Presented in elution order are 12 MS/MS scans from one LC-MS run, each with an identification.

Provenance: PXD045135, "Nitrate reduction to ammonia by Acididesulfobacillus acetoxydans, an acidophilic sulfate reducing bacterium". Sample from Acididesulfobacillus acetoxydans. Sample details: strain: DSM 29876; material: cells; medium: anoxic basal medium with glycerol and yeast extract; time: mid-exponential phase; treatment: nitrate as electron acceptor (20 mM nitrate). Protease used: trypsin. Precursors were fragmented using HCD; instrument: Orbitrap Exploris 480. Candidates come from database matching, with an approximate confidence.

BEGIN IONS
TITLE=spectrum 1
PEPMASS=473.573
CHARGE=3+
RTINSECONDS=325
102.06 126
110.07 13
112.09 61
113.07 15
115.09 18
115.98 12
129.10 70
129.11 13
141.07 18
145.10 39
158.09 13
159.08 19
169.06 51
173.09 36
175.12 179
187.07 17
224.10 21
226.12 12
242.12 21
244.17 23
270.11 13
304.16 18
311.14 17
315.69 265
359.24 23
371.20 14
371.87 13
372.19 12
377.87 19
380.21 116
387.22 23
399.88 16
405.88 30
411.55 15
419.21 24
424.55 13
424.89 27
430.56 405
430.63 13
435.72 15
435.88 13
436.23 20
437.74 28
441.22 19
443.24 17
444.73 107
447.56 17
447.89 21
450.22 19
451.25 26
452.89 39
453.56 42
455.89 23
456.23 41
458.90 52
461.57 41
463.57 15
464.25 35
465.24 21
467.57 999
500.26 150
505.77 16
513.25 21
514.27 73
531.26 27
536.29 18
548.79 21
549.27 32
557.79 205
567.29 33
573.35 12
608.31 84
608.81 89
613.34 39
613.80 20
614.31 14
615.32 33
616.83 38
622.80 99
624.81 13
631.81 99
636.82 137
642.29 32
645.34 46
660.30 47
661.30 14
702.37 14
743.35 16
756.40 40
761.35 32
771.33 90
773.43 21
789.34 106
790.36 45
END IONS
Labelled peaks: precursor-H2O+++ 467.57; y11+++ 430.56; y5++ 315.69; y9-NH3++ 557.79; y1 175.12; y4-NH3 500.26; y11-NH3++ 636.82; a1 102.06; y6++ 380.21; y7++ 444.73; b7 789.34; b11++ 622.80; b7-H2O 771.33; y10-NH3++ isotope 608.81; y10-NH3++ 608.31; y8-NH3++ 514.27; immonium R-NH3 112.09; b2-H2O 169.06; b6 660.30; y11++ 645.34; y5-NH3 613.34; y10++ 616.83; b10-H2O++ 549.27; b6-H2O 642.29; a7 761.35; b5 531.26; b5-H2O 513.25; b11-H2O++ 613.80; y9+++ 377.87; a2 159.08; y2 304.16; b2 187.07; y3-NH3 443.24; y7-H2O++ 435.72; y10+++ 411.55; y6-H2O++ 371.20; b3-H2O 270.11; immonium R 129.11; y1-NH3 158.09
Hits:
#1 EGTSREELGRER (0.99)
Chemical formula: C55H95N21O23
Share of listed intensity explained: 74%
Protein's organism: Acididesulfobacillus acetoxydans

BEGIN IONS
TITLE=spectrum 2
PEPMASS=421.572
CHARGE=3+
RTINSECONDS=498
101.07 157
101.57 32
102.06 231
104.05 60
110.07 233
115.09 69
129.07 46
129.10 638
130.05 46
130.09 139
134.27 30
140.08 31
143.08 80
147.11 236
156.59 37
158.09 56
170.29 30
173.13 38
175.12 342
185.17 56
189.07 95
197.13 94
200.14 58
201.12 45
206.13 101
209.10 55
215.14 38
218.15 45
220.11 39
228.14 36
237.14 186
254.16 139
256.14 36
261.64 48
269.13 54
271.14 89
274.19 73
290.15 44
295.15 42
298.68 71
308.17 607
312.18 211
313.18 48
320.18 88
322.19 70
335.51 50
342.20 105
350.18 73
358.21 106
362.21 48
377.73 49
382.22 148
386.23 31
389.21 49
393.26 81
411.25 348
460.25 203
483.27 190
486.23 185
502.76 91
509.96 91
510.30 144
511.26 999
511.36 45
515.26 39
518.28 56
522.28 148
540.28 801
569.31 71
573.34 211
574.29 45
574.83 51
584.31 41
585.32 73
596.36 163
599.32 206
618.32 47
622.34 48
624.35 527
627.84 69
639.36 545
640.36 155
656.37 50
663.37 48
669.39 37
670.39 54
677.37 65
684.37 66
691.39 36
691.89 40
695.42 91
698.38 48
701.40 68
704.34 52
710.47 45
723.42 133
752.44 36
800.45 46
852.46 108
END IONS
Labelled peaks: b4 511.26; y5 639.36; b5 624.35; y3 411.25; y1 175.12; immonium H 110.07; immonium E 102.06; y2 312.18; a4 483.27; b2-NH3 237.14; a5 596.36; immonium Q 101.07; y4-H2O 522.28; b3 382.22; b2 254.16; b6 723.42; b7 852.46; y3++ 206.13; a6 695.42; y5++ 320.18; y1-NH3 158.09; y4-H2O++ 261.64; b6++ 362.21; y5-NH3 622.34; y2-NH3 295.15; y2++ 156.59; b4++ 256.14; y6 752.44
Hits:
#1 RPQEIVEVHR (0.99)
Chemical formula: C54H91N19O16
Share of listed intensity explained: 44%
Protein's organism: Acididesulfobacillus acetoxydans

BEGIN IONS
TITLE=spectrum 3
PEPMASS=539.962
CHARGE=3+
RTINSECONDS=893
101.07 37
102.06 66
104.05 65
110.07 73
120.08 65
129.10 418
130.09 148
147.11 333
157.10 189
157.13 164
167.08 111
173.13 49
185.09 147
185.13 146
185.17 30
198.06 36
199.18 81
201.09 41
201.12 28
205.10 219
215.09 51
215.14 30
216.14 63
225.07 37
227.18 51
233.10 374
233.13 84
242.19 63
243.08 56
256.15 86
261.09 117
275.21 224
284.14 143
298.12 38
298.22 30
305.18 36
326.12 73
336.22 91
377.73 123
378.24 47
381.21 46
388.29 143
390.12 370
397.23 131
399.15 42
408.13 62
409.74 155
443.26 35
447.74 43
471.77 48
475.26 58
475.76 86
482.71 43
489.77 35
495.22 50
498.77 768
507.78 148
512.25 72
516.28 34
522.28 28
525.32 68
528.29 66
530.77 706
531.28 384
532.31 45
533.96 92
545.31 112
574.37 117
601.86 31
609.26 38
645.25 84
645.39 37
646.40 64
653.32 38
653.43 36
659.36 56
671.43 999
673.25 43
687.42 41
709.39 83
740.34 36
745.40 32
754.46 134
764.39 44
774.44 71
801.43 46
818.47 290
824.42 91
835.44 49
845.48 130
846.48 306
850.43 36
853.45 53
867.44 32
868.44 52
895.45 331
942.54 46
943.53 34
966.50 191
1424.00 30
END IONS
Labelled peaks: y1-H2O 129.10; y1 147.11; y1-NH3 130.09; y10++ 545.31; precursor-H2O+++ 533.96; immonium H 110.07; immonium F 120.08; y12++ 659.36; y9++ 471.77; y9 942.54; b4-NH3 399.15; a1 101.07; y8++ 443.26; y14++ 745.40; y11++ 601.86
Hits:
#1 QTADIFGVSKSTVHK (0.90)
Chemical formula: C71H116N20O23
Share of listed intensity explained: 13%
Protein's organism: Acididesulfobacillus acetoxydans
Probably co-isolated: IAADSLQYAK, charge 2, m/z 540.29; its peaks: b2 185.13; y3 381.21; y6 709.39; y7 824.42; y8 895.45; y9 966.50

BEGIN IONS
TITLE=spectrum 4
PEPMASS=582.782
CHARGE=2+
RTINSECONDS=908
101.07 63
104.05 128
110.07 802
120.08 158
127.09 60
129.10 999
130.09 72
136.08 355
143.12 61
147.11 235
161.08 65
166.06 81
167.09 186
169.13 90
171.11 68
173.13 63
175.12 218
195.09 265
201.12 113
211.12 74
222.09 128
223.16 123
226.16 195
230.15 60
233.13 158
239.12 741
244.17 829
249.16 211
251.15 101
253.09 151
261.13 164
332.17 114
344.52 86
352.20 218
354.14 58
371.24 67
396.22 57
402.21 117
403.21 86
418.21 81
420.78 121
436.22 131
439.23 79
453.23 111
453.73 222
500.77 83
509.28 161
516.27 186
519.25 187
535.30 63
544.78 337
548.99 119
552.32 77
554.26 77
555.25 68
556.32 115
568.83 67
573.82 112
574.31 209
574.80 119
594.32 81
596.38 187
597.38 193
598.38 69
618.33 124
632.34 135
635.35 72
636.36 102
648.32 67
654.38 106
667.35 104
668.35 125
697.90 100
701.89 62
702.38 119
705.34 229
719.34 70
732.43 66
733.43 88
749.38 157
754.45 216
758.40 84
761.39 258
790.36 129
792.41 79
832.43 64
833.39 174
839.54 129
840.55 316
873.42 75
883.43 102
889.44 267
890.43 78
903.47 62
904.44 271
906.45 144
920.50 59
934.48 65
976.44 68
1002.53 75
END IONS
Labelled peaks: y8 904.44; y6 705.34; y1 175.12; y7 833.39; b2 261.13; a2 233.13; b7 790.36; immonium M 104.05; b3 332.17; y5 648.32; immonium Q 101.07
Hits:
#1 M[Oxidation]LAQGWSAER (0.90)
Chemical formula: C49H77N15O16S
Share of listed intensity explained: 11%
Protein's organism: Acididesulfobacillus acetoxydans
Probably co-isolated: THLSLTHDPTLKGVPK, charge 3, m/z 582.00; its peaks: y1 147.11; b2 239.12; y2 244.17; b3 352.20; b4 439.23; b5 552.32; y8 839.54

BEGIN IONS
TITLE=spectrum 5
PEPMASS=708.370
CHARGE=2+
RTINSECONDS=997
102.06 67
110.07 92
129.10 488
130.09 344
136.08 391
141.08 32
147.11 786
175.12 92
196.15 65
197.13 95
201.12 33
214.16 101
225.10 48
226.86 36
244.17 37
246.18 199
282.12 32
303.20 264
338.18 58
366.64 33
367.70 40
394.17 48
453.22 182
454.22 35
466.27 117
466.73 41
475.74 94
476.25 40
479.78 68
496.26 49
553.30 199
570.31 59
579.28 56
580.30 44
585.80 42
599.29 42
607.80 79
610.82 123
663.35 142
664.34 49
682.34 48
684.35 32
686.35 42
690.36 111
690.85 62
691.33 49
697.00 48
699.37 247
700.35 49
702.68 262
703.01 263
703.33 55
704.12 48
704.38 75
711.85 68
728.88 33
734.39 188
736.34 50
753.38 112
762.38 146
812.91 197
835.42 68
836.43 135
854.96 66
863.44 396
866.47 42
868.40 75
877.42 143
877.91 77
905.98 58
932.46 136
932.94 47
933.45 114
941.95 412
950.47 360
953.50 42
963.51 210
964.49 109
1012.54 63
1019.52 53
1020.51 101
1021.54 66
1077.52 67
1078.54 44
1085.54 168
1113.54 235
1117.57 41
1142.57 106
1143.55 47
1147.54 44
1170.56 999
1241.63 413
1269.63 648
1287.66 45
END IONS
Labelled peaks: b11 1170.56; y1 147.11; b12 1269.63; y1-H2O 129.10; a12 1241.63; b8 863.44; immonium Y 136.08; b9 950.47; y1-NH3 130.09; y3 303.20; precursor-H2O++ 699.37; b10 1113.54; y9 963.51; y2 246.18; y5 553.30; b7 734.39; b4 453.22; b6 663.35; b9-H2O 932.46; y4 466.27; b9-NH3 933.45; y7 753.38; b9++ 475.74; immonium E 102.06; y6-H2O 664.34; y6 682.34; y8 866.47; b9-H2O++ 466.73; b7++ 367.70
Hits:
#1 [Gln->pyro-Glu]-QANRPLAESYGVK (0.99)
Chemical formula: C62H98N18O20
Share of listed intensity explained: 60%
Protein's organism: Acididesulfobacillus acetoxydans

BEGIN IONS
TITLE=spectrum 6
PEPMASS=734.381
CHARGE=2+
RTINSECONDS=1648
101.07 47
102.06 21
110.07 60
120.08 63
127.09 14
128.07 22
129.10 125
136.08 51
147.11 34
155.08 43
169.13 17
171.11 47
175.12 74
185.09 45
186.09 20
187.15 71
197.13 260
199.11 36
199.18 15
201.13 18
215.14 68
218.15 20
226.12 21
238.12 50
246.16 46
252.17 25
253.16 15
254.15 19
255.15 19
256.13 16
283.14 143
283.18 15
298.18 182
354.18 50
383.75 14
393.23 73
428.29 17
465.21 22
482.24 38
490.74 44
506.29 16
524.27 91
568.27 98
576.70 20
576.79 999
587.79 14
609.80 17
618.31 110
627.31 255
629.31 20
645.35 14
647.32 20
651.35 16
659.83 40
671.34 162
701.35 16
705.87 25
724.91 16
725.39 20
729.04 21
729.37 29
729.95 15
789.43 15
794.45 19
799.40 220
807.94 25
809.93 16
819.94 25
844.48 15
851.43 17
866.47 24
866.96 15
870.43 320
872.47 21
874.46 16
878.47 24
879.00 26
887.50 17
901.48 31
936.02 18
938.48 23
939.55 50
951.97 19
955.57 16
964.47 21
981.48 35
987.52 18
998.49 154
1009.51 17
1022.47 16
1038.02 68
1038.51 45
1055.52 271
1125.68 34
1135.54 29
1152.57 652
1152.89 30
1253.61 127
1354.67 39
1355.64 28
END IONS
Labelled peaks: y10++ 576.79; y10 1152.57; y7 870.43; y9 1055.52; b2-H2O 197.13; y11++ 627.31; y6 799.40; b3-H2O 298.18; y5 671.34; y8 998.49; int(PGQ) 283.14; y11 1253.61; y11-H2O++ 618.31; y10-NH3++ 568.27; y4 524.27; y1 175.12; y3 393.23; a2 187.15; b2 215.14; immonium F 120.08; int(TPG-H2O) 238.12; int(PGQA) 354.18; immonium Q 101.07; int(TP-CO) 171.11; y2 246.16; int(PG) 155.08; y12 1354.67; int(PGQAQ) 482.24; int(TP) 199.11; y10-NH3 1135.54; int(PGQAQF) 629.31; int(GQ) 186.09; int(TPG) 256.13; b7-H2O 651.35; int(PG-CO) 127.09
Hits:
#1 ITTPGQAQFMFAR (0.99)
Chemical formula: C66H102N18O18S
Share of listed intensity explained: 75%
Protein's organism: Acididesulfobacillus acetoxydans

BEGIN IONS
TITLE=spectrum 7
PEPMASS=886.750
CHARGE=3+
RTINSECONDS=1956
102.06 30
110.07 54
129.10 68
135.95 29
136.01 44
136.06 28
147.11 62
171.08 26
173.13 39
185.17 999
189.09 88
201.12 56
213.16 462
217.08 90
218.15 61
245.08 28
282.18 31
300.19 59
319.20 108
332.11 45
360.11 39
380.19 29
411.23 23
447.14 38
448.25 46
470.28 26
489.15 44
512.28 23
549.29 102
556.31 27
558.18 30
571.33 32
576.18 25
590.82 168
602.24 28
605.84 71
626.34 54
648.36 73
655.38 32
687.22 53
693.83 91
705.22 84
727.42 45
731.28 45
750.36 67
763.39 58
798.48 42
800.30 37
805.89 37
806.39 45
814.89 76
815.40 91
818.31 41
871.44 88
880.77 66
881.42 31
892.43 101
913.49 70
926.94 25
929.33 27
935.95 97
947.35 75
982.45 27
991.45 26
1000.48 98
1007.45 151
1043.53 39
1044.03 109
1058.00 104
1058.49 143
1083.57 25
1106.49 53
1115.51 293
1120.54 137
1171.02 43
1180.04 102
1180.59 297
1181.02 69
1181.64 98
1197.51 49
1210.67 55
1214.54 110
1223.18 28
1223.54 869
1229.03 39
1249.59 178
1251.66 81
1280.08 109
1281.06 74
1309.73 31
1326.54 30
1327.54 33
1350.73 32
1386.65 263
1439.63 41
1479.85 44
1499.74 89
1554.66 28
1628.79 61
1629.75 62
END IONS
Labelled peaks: a2 185.17; y21++ 1223.54; b2 213.16; y19++ 1115.51; y12 1386.65; y11 1249.59; y9 1007.45; y10 1120.54; y21-H2O++ 1214.54; y22++ 1280.08; y3 319.20; y18++ 1058.00; y5 549.29; y20++ 1180.04; y8 892.43; y17++ 1000.48; y16++ 935.95; y12++ 693.83; int(SE) 217.08; y13 1499.74; y15++ 871.44; int(SE-CO) 189.09; y14++ 814.89; y6 648.36; y1-H2O 129.10; y13++ 750.36; y1 147.11; y2 218.15; y14 1628.79; b3 300.19; y7 763.39; y2-NH3 201.12; immonium H 110.07; y19-H2O++ 1106.49; y4 448.25; y14-NH3++ 806.39; int(SED) 332.11; int(EDDE) 489.15; y20-H2O++ 1171.02; int(EDD) 360.11; int(SEDD) 447.14; y14-H2O++ 805.89; b3-H2O 282.18; immonium E 102.06; int(EIH) 380.19; int(ED) 245.08; y16-H2O++ 926.94; b4-H2O 411.23
Hits:
#1 VLSEDDEEIEIHEIDEDVTETAK (0.99)
Chemical formula: C111H176N26O49
Share of listed intensity explained: 68%
Protein's organism: Acididesulfobacillus acetoxydans
Probably co-isolated: AKGVSLELPTDVVVAPGLGEGVTPTPR, charge 3, m/z 887.17; its peaks: y4 470.28; y5 571.33; y7 727.42; b8 798.48; y9 913.49; b15 1479.85

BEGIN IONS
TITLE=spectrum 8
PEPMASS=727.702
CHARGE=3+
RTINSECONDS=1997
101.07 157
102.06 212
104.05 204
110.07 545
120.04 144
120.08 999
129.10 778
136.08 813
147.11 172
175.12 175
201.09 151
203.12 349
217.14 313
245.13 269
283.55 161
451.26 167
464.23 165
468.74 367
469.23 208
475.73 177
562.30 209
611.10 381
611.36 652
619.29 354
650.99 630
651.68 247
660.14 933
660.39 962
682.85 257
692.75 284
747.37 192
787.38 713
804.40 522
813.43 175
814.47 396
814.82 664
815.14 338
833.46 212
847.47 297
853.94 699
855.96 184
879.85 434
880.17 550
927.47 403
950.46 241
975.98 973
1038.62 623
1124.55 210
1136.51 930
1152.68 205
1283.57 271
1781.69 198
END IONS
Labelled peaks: immonium F 120.08; y16++ 975.98; y14++ 853.94; y16+++ 650.99; y13++ 804.40; y15++ 927.47; y7++ 468.74; a2 203.12; y11++ 682.85; immonium E 102.06; immonium M 104.05; y12++ 747.37; y1 175.12; immonium Q 101.07
Hits:
#1 MVPFVNETLVDFRQESNR (0.90)
Chemical formula: C95H149N27O30S
Share of listed intensity explained: 29%
Protein's organism: Acididesulfobacillus acetoxydans

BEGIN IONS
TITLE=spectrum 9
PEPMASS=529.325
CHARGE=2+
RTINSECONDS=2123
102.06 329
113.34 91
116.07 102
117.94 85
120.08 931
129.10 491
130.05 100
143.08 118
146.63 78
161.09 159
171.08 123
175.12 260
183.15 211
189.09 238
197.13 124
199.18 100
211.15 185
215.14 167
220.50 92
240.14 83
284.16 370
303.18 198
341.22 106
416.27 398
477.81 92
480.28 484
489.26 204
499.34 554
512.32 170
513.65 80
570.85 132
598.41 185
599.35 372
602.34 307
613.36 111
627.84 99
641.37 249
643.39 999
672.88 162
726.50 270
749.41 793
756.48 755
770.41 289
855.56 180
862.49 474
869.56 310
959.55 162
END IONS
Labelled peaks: y6 643.39; y7 756.48; y4 416.27; b3-H2O 284.16; y8 869.56; y1 175.12; b2 189.09; y3 303.18; y5-NH3 512.32; a2 161.09; b2-H2O 171.08; int(LLN) 341.22
Hits:
#1 STLLNLLAGR (0.99)
Chemical formula: C46H84N14O14
Share of listed intensity explained: 33%
Protein's organism: Acididesulfobacillus acetoxydans
Probably co-isolated: LRLEEEFGGEVEKVPVKR, charge 4, m/z 529.30; its peaks: y4 499.34; y5 598.41; b5 641.37; y6 726.50; b6 770.41

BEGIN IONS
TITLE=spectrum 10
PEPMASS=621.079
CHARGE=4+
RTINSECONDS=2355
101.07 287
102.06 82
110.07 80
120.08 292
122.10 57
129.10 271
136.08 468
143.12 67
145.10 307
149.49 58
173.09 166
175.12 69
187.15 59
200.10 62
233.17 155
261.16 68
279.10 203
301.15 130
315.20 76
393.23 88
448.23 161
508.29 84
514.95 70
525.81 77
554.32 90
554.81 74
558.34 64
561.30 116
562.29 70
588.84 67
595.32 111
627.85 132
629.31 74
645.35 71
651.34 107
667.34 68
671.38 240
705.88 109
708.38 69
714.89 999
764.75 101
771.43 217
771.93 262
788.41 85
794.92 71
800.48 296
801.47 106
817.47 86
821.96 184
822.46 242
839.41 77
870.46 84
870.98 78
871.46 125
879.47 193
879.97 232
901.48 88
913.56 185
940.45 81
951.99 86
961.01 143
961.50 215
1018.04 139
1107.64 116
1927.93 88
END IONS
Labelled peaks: y13++ 714.89; immonium Y 136.08; a2 145.10; y7 800.48; immonium F 120.08; immonium Q 101.07; y1-H2O 129.10; y14++ isotope 771.93; y15++ isotope 822.46; y12++ 671.38; y16++ isotope 879.97; y14++ 771.43; y17++ isotope 961.50; int(YD) 279.10; y16++ 879.47; y8 913.56; y15++ 821.96; b2 173.09; b4 448.23; int(FL-CO) 233.17; y17++ 961.01; y11++ 627.85; b3 301.15; b5 561.30; y10 1107.64; y13-H2O++ 705.88; y10++ 554.32; y17-H2O++ 951.99; y16-H2O++ 870.46; immonium E 102.06; b8 940.45; immonium H 110.07; b7 839.41; y9++ 525.81; y3 315.20; int(FL) 261.16; y5 558.34
Hits:
#1 TAQFLYDTLSSFGHLELSRPAK (0.99)
Chemical formula: C113H173N29O34
Share of listed intensity explained: 76%
Protein's organism: Acididesulfobacillus acetoxydans

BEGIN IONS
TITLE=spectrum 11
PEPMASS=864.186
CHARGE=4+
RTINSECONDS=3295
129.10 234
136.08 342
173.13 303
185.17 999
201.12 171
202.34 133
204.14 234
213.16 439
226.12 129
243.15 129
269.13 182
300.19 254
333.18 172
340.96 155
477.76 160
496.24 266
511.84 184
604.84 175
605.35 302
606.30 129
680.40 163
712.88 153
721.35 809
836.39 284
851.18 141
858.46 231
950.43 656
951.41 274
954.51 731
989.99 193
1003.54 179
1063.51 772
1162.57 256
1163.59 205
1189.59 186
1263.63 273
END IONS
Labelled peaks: a2 185.17; y6 721.35; y9 1063.51; y8 950.43; b2 213.16; immonium Y 136.08; int(SI-CO) 173.13; y7 836.39; y11 1263.63; y4 496.24; y10 1162.57; b3 300.19; y1-H2O 129.10; y2 204.14; y3 333.18; int(SI) 201.12; b7-H2O 680.40; y5-H2O 606.30
Hits:
#1 IVSIDGLTEDIKAIMDGYANATVLNDPQYEGK (0.90)
Chemical formula: C151H241N37O53S
Share of listed intensity explained: 64%
Protein's organism: Acididesulfobacillus acetoxydans

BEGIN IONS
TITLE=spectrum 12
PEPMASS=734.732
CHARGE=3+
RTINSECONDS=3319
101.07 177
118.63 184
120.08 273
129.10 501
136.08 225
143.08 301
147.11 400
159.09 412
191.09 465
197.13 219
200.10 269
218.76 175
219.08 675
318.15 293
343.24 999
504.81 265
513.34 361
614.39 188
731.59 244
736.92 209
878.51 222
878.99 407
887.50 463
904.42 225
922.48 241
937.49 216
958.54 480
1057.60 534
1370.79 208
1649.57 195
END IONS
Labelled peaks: y3 343.24; b2 219.08; y10 1057.60; y1-H2O 129.10; y9 958.54; a2 191.09; y8 887.50; immonium W 159.09; y1 147.11; y5 513.34; b3 318.15; int(AQ) 200.10; b9 904.42; int(PV) 197.13; y6 614.39; immonium Q 101.07
Hits:
#1 SMVTADDIAQIVASWTGIPVK (0.90)
Chemical formula: C98H160N24O31S
Share of listed intensity explained: 66%
Protein's organism: Acididesulfobacillus acetoxydans